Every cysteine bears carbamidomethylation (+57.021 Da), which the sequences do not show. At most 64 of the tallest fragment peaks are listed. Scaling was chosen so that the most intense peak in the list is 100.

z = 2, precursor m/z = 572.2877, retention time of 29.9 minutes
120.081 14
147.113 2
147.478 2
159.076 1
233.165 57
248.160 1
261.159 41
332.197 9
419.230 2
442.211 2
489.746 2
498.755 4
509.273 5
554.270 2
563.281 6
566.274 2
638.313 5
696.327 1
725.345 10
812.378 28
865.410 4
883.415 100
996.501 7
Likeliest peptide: no reliable match
Observed mass: 1142.561 Da

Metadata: Sample conditions: run type: standard; material: synthetic tryptic peptide pool. Acquisition: HCD on Orbitrap Fusion ETD. The sample consists of synthetic peptides.